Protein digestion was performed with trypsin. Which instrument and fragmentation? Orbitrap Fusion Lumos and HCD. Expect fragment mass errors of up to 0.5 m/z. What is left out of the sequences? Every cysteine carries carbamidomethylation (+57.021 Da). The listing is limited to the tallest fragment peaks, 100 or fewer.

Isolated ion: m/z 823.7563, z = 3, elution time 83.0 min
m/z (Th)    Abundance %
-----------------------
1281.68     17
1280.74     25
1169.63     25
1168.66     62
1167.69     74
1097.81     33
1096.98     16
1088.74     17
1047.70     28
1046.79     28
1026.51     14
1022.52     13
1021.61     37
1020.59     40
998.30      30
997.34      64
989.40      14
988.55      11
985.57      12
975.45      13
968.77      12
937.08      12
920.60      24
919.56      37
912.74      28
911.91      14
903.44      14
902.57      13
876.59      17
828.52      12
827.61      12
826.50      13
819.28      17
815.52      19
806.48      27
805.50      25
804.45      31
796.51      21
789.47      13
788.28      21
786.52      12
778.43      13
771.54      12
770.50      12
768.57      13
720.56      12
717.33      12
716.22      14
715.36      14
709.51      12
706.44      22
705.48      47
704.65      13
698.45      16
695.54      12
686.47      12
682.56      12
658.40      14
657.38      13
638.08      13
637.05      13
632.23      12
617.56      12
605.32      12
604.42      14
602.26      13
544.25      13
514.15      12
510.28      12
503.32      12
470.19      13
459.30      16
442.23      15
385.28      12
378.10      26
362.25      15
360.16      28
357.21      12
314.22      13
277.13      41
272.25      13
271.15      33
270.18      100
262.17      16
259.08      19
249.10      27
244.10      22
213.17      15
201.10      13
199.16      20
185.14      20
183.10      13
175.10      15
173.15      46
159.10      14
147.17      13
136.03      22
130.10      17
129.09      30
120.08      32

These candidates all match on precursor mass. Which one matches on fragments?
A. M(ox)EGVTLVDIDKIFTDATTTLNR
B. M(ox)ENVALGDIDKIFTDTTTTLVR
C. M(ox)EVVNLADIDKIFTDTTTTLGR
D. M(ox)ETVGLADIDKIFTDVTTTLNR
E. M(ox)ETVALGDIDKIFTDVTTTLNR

Select D (M(ox)ETVGLADIDKIFTDVTTTLNR). The counts of b and y ions that match are 10 for A, 6 for B, 7 for C, 20 for D and 18 for E.

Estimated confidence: 99%
Identified fragments: y10 at 1167.69, y18(2+) at 997.34, y10 M+1 at 1168.66, y6 at 705.48, b2 at 277.13, y9 at 1020.59, y8 at 919.56, F immonium at 120.08, y7 at 804.45, b3-18 at 360.16, y19(2+) at 1046.79, a2 at 249.10, b3 at 378.10, y11 at 1280.74, y8 M+1 at 920.60, y6 M+1 at 706.44, b2-18 at 259.08, y15(2+) at 876.59, y11 M+1 at 1281.68, y14(2+) at 819.28, y1 at 175.10, y5 at 604.42, y17(2+) at 968.77, y3-17 at 385.28, y7-18 at 786.52, y4 at 503.32